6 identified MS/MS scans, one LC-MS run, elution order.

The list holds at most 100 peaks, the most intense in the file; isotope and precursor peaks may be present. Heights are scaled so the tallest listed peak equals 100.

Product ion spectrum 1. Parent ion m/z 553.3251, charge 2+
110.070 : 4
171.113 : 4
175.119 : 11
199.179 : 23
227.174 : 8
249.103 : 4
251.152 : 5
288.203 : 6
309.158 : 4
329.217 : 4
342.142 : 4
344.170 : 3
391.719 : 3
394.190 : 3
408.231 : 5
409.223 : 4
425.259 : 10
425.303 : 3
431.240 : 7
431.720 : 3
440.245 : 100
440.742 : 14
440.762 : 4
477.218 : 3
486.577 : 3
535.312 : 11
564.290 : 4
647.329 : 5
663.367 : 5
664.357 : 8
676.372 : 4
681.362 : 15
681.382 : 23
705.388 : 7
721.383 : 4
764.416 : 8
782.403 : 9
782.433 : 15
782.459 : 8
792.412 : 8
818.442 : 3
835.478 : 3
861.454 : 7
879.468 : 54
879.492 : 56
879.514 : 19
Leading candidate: LIPTQQHIR - confident
Interpreted peaks: imm(H) (110.070), y1 (175.119), a2 (199.179), b2 (227.174), internal-HI (251.152), y2 (288.203), y6++ (391.719), y3-NH3 (408.231), b4 (425.259), y7-H2O++ (431.240), y7-NH3++ (431.720), y7++ (440.245), y7++ iso1 (440.742), b5-H2O (535.312), b6-H2O (663.367), b6-NH3 (664.357), b6 (681.382), y6-H2O (764.416), y6 (782.433), b7 (818.442), y7-H2O (861.454), y7 (879.468)

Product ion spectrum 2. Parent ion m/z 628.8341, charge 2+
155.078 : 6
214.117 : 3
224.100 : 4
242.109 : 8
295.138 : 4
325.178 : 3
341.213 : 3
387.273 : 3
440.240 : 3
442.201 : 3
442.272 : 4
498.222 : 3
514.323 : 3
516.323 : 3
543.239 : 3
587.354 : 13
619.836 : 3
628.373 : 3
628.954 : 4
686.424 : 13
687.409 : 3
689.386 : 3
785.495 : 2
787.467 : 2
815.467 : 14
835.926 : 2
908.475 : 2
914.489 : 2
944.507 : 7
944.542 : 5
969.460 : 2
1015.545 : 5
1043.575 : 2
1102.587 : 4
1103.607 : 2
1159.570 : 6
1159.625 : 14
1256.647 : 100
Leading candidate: PGSAEEVAEVLR - probable
Interpreted peaks: a3 (214.117), b3-H2O (224.100), b3 (242.109), b4-H2O (295.138), y3 (387.273), b5 (442.201), y4 (516.323), y5 (587.354), parent-H2O++ (619.836), y6 (686.424), y7 (815.467), y8 (944.507), b10 (969.460), y9 (1015.545), y10 (1102.587), y10 iso1 (1103.607), parent (1256.647)

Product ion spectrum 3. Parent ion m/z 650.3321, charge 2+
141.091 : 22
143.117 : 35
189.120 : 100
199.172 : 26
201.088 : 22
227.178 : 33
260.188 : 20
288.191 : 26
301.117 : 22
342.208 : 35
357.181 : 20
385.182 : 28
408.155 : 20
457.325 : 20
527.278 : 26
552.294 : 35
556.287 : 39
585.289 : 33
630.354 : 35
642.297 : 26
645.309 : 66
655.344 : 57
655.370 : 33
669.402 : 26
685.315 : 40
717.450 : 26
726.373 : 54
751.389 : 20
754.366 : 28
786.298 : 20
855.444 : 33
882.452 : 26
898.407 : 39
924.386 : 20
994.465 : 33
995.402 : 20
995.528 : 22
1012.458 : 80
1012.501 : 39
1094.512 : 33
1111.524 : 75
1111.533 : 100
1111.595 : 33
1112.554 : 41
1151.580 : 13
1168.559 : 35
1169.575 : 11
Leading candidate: LLDQGQAGDNVGL - confident
Interpreted peaks: y2 (189.120), a2 (199.172), b2 (227.178), y3 (288.191), internal-DQG (301.117), b3 (342.208), internal-LDQ (357.181), internal-QGQA (385.182), b5 (527.278), y6-H2O (556.287), y7 (645.309), b6 (655.344), b7 (726.373), b9 (898.407), b10-H2O (994.465), b10-NH3 (995.402), b10 (1012.458), b11-NH3 (1094.512), b11 (1111.533), b11 iso1 (1112.554), b12 (1168.559), b12 iso1 (1169.575)

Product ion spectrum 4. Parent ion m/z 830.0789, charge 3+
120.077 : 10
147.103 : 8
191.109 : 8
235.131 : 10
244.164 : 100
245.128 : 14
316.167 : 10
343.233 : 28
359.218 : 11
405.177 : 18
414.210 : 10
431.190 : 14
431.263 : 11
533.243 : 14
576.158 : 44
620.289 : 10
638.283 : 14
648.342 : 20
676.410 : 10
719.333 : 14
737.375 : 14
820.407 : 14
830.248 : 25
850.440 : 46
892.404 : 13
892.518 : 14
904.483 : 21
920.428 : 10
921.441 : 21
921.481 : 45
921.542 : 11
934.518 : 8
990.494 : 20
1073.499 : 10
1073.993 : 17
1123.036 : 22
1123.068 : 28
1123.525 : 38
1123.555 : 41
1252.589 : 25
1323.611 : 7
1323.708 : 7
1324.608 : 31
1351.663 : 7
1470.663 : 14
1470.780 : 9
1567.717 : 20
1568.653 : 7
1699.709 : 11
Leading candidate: LDHNASVLAPFADFDQVM(+31.99)AAVPK - probable
Interpreted peaks: y2 (244.164), internal-PF (245.128), internal-APF (316.167), y3 (343.233), internal-VM(+31.99)AA (405.177), internal-PFAD (431.190), b5-H2O (533.243), b6-H2O (620.289), b6 (638.283), y6 (648.342), b8 (850.440), b9 (921.481), y9 (990.494), b20++ (1073.499), b20++ iso1 (1073.993), b21++ (1123.036), b21++ iso1 (1123.525), b21++ iso1 (1123.555), y11 (1252.589), y12 (1323.611), b13 (1351.663)

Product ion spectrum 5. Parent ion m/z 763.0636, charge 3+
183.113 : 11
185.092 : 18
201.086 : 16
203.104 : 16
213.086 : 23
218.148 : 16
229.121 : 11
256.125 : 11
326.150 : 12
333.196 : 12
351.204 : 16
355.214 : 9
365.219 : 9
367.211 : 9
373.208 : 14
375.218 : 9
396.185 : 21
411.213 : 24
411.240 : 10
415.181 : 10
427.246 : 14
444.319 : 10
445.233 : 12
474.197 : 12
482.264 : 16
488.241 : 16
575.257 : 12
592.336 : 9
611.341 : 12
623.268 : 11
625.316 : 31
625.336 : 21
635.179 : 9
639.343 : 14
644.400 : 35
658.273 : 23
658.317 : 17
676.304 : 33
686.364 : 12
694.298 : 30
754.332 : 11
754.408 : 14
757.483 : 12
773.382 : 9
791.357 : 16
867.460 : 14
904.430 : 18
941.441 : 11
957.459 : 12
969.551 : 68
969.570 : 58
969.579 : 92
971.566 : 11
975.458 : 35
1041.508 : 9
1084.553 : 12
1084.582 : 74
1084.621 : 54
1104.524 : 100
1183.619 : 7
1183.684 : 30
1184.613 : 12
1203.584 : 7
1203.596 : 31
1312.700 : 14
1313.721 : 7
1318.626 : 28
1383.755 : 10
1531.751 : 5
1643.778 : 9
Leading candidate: TTAVM(+31.99)SAPLAEVDPDIAELLAK - probable
Interpreted peaks: b2-H2O (185.092), internal-AE (201.086), b2 (203.104), internal-DP (213.086), y2 (218.148), internal-EV (229.121), b3-H2O (256.125), b4 (373.208), internal-AEVD (415.181), y4 (444.319), y11++ (592.336), b6 (623.268), internal-PLAEVD (625.316), internal-PDIAEL (639.343), y6 (644.400), b7-H2O (676.304), b7 (694.298), y7 (757.483), b8 (791.357), y17-H2O++ (867.460), b9 (904.430), b10-H2O (957.459), y9 (969.570), b10 (975.458), y21-H2O++ (1084.553), y10 (1084.582), b11 (1104.524), y11 (1183.684), b12 (1203.596), y12 (1312.700), y12 iso1 (1313.721), b13 (1318.626), y13 (1383.755), b16 (1643.778)

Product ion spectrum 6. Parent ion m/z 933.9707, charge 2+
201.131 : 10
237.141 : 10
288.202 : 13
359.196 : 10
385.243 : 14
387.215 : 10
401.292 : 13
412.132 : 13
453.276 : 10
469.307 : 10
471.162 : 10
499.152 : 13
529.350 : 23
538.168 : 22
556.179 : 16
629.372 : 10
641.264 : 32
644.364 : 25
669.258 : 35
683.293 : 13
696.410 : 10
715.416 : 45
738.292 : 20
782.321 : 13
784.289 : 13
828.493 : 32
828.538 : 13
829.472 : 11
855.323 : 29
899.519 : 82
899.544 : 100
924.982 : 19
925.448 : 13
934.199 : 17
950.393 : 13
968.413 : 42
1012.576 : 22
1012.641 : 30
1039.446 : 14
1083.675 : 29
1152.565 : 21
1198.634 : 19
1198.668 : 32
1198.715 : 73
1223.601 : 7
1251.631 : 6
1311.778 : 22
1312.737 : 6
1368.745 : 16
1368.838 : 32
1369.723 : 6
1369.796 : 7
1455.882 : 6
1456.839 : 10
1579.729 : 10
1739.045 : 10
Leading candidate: M(+15.99)C(+47.98)LSGIDAIALADQLIR - probable
Interpreted peaks: y2 (288.202), y3 (401.292), b3 (412.132), a4 (471.162), b4 (499.152), y4 (529.350), b5-H2O (538.168), b5 (556.179), a6 (641.264), y5 (644.364), b6 (669.258), y6 (715.416), b7 (784.289), y7 (828.493), b8 (855.323), y8 (899.519), parent-H2O++ (924.982), parent-NH3++ (925.448), b9-H2O (950.393), b9 (968.413), y9 (1012.641), b10 (1039.446), y10 (1083.675), b11 (1152.565), y11 (1198.668), b12 (1223.601), y12 (1311.778), y13 (1368.745), b15 (1579.729)

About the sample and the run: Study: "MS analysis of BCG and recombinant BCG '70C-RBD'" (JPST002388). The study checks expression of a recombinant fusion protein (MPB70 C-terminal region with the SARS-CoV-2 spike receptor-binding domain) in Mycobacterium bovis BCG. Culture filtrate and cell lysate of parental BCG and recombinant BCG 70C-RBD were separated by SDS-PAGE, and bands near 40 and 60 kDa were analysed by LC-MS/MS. Experimental condition: organism: Mycobacterium bovis BCG; medium: Sauton medium; extract: SDS-PAGE gel band, in-gel trypsin digest. Protein cleavage by trypsin. What were the spectra measured on? TripleTOF 5600.